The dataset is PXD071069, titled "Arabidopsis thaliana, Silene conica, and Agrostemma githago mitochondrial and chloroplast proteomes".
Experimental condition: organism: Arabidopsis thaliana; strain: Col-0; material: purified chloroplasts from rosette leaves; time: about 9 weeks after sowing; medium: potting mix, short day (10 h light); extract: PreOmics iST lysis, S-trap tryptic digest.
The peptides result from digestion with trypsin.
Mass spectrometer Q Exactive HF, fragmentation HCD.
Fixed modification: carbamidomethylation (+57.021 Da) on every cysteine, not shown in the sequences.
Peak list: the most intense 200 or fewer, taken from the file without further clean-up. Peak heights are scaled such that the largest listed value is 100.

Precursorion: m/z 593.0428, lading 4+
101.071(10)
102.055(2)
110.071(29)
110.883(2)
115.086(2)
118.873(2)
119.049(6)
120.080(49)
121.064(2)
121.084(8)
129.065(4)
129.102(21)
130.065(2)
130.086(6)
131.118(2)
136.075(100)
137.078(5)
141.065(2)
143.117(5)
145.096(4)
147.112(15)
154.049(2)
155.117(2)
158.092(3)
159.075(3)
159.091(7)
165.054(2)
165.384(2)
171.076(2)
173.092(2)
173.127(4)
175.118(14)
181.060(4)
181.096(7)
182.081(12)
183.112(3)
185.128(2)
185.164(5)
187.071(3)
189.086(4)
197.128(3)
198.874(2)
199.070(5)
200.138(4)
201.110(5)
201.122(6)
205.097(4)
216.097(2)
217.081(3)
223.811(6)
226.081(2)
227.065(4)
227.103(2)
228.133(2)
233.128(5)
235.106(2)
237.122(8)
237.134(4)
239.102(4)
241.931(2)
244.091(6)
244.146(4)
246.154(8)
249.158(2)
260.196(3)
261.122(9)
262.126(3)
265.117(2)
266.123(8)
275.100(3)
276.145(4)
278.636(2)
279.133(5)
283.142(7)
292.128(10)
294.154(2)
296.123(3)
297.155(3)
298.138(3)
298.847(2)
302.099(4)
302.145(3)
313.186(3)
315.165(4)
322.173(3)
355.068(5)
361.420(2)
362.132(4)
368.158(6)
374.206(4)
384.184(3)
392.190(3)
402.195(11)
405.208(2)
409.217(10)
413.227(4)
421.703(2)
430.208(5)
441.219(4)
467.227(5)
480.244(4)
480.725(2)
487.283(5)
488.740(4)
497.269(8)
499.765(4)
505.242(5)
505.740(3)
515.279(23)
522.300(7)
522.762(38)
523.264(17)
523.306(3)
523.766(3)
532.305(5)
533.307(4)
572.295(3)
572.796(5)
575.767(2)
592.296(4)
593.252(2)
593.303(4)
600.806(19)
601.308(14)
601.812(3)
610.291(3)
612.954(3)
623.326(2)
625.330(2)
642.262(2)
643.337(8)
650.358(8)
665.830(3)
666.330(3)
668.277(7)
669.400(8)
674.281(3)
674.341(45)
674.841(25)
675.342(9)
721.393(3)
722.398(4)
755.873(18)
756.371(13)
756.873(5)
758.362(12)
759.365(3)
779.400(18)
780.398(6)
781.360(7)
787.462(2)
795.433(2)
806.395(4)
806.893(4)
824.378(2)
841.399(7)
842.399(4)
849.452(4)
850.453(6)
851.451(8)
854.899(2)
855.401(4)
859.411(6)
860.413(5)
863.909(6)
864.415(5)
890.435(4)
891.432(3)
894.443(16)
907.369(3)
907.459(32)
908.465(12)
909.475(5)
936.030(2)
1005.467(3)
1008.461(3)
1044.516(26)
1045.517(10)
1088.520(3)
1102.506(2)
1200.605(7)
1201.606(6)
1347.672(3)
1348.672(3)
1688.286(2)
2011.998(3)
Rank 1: KADSLQDTYFGVHQEQLYAR, probability 99%
Modified residues: none; Chemical formula: C105H157N29O34; Calculated mass: 2368.1448 Da; Mass error: -1.1 ppm; Intensity explained: 68%; Cleavages seen: 18 of 19; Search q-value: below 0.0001; Observed mass: 2368.142 Da; Stretches of unproven order: K1-A2
Peak identities:
136.08	imm Y
120.08	imm F
674.34	y11(2+)
522.76	y8(2+)
907.46	y7
110.07	imm H
1044.52	y8
674.84	y11(2+) isotope
515.28	b5
600.81	y10(2+)
779.40	y6
755.87	y12(2+)
523.26	y8(2+) isotope
601.31	y10(2+) isotope
175.12	y1
756.37	y12(2+) isotope
908.47	y7 isotope
758.36	b7
402.20	b4
409.22	y3
101.07	imm Q
1045.52	y8 isotope
675.34	y11(2+) 2nd isotope
237.12	int. TY-28
650.36	y5
246.15	y2
121.08	imm F isotope
497.27	b5-18
266.12	int. HQ
643.34	b6
522.30	y4
841.40	b8-18
1200.61	y10
1201.61	y10 isotope
201.12	int. SL
863.91	y14(2+)
859.41	b8
244.09	int. QD
368.16	int. YFG
780.40	y6 isotope
909.48	y7 2nd isotope
199.07	int. DT-18
864.42	y14(2+) isotope
756.87	y12(2+) 2nd isotope
137.08	imm Y isotope
860.41	b8 isotope
467.23	int. YFGV
487.28	a5
430.21	b8(2+)
189.09	int. DT-28
890.44	y7-17
441.22	int. FGVH
205.10	int. FG
315.17	b3
806.89	y13(2+) isotope
842.40	b8-18 isotope
237.13	int. VH
200.14	b2
173.13	int. SL-28
806.40	y13(2+)
855.40	y14-17(2+)
183.11	b2-17
217.08	int. DT
665.83	y11-17(2+)
298.14	b3-17
1347.67	y11
322.17	b6(2+)
759.37	b7 isotope
392.19	y3-17
384.18	b4-18
1348.67	y11 isotope
158.09	y1-17
572.30	y9(2+)
523.77	y8(2+) 2nd isotope
523.31	y4 isotope
297.16	b3-18
187.07	int. AD
601.81	y10(2+) 2nd isotope
159.08	int. AD-28
666.33	y11-17(2+) isotope
891.43	y7-17 isotope
405.21	int. QLY
294.15	int. GVH
216.10	int. QD-28
854.90	y14-18(2+)
625.33	b6-18
235.11	int. YA
102.06	imm E
265.12	int. TY